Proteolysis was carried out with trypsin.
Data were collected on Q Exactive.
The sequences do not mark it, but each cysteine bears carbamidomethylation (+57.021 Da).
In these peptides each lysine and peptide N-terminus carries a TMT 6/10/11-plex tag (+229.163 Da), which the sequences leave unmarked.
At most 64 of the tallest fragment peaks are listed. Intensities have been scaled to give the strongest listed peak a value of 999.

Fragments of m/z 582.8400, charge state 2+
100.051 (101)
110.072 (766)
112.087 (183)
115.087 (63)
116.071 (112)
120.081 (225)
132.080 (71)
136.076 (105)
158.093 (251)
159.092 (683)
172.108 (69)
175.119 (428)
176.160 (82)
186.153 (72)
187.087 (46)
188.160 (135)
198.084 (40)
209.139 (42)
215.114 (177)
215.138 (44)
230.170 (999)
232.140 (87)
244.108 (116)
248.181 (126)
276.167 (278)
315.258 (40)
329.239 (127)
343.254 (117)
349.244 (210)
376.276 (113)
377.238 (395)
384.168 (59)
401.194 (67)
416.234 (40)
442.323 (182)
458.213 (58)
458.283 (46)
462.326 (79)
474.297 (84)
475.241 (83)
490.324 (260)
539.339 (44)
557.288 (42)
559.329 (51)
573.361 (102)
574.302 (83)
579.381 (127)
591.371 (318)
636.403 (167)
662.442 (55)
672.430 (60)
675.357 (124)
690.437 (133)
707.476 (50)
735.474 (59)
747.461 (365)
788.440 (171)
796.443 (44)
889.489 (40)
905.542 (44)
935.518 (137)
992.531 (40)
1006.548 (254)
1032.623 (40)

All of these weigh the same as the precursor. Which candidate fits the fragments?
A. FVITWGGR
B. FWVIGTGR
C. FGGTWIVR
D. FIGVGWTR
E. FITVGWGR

Candidate E. Matched ions (b and y): 6 for A, 4 for B, 4 for C, 6 for D and 10 for E.

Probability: 99%
Assigned peaks:
ion	m/z
imm R-NH3	112.087
imm F	120.081
y1-NH3+	158.093
imm W	159.092
y1+	175.119
y2-NH3+	215.114
internal-IT	215.138
tag ion	230.170
y2+	232.140
internal-GW	244.108
a1+	349.244
b1+	377.238
y3-NH3+	401.194
y4-NH3+	458.213
a2+	462.326
y4+	475.241
b2+	490.324
y5-NH3+	557.288
b3-H2O+	573.361
b3+	591.371
a4+	662.442
b4-H2O+	672.430
y6+	675.357
b4+	690.437
b5+	747.461
y7+	788.440